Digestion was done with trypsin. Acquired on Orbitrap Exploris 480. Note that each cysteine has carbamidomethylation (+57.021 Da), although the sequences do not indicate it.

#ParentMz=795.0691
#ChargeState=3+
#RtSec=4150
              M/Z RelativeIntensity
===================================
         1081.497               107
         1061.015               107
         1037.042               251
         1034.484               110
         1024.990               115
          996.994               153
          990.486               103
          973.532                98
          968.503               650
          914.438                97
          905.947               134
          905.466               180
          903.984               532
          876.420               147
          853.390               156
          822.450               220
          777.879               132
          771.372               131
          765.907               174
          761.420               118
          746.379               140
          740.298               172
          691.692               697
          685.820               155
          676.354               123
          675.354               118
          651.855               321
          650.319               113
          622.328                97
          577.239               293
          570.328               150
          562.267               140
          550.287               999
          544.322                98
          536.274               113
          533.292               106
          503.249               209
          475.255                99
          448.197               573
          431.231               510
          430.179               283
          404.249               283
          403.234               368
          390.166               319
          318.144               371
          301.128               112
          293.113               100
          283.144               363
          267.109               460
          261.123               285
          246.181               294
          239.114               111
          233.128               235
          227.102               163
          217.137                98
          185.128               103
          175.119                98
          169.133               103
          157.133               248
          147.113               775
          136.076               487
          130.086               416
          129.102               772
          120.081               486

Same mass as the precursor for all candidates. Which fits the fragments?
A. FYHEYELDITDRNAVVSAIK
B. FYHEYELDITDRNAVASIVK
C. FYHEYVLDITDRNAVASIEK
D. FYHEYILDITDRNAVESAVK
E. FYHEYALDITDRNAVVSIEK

Option D. b and y ions that find a matching peak: 8 for A, 9 for B, 8 for C, 18 for D and 8 for E.

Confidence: 0.99
Peak annotations: 147.113 (y1); 129.102 (y1-18); 691.692 (y18^3); 968.503 (y17^2); 448.197 (b3); 903.984 (y16^2); 136.076 (immonium Y); 120.081 (immonium F); 267.109 (HE internal); 130.086 (y1-17); 283.144 (a2); 651.855 (y12^2); 246.181 (y2); 577.239 (b4); 404.249 (y4); 1037.042 (y18^2); 822.450 (y15^2); 765.907 (y14^2); 740.298 (b5); 853.390 (b6); 876.420 (b14^2); 1024.990 (b17-18^2); 536.274 (y10-17^2); 301.128 (YH internal); 239.114 (HE-28 internal); 1081.497 (b8); 533.292 (y5); 990.486 (b16^2); 293.113 (EY internal); 973.532 (y9)